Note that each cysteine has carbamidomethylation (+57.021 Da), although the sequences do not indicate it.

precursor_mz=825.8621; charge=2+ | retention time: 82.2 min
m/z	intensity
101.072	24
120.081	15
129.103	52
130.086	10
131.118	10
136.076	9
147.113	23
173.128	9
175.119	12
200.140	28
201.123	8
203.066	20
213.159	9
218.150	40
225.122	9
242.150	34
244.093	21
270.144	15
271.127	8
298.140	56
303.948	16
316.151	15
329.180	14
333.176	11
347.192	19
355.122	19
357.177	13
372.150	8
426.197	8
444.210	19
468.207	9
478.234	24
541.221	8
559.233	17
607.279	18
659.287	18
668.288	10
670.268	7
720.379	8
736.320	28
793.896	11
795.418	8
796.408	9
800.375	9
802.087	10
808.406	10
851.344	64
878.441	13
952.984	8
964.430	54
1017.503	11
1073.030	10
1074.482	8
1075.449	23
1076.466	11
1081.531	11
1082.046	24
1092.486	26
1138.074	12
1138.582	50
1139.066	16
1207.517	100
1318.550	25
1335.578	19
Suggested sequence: N[+0.9840]SLQDQLDEEMEAK [0.99]
Modifications: deamidation on N1; Molecular formula: C66H107N17O30S; Calculated mass: 1649.7090 Da; Mass error: +0.4 ppm; Intensity explained: 68%; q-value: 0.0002; Source protein: Myosin-11 (Myh11, O08638); Protein positions: 1346-1359; Protein's organism: Mus musculus; Precursor neutral mass: 1649.710 Da; Order not shown by the fragments: N1-S2
Assigned peaks: 101.072 immonium Q; 129.103 y1-18; 130.086 y1-17; 147.113 y1; 200.140 y2-18; 201.123 y2-17; 203.066 b2; 218.150 y2; 242.150 internal-LQ; 244.093 internal-QD; 298.140 b3-18; 316.151 b3; 329.180 y3-18; 347.192 y3; 357.177 internal-LQD; 372.150 internal-QDQ; 426.197 b4-18; 444.210 b4; 478.234 y4; 541.221 b5-18; 559.233 b5; 607.279 y5; 659.287 y11-18(2+); 668.288 y11(2+); 670.268 b6-17; 736.320 y6; 800.375 b7; 851.344 y7; 964.430 y8; 1074.482 y9-18; 1092.486 y9; 1207.517 y10; 1318.550 y11-17; 1335.578 y11

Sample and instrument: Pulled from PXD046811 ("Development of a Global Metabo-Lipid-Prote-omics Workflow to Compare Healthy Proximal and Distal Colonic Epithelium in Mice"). The sample material stems from Mus musculus. Sample conditions: genotype: wild type; health: healthy. Proteolytic enzyme: trypsin. Fragmentation by HCD; spectra measured on Q Exactive HF-X.